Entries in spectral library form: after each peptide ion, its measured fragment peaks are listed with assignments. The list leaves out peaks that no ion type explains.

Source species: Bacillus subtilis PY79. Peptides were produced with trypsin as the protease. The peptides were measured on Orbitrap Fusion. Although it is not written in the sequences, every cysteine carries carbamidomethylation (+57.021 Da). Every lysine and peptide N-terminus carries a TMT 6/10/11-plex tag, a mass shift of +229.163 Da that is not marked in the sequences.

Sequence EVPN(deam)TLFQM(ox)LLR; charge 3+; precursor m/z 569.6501
120.081 ... 534 immonium F
175.119 ... 279 y1
230.171 ... 479 whole tag
288.204 ... 90 y2
331.218 ... 110 a1
359.214 ... 496 b1
401.288 ... 123 y3
430.287 ... 211 a2
458.282 ... 1000 b2
484.325 ... 197 y4-CH4SO
548.325 ... 754 y4
612.385 ... 482 y5-CH4SO
670.363 ... 558 b4
676.383 ... 209 y5
743.418 ... 103 a5
753.400 ... 361 b5-H2O
759.454 ... 922 y6-CH4SO
771.411 ... 539 b5
823.453 ... 241 y6
856.501 ... 91 a6
872.538 ... 303 y7-CH4SO
884.496 ... 196 b6
Posterior probability: 98%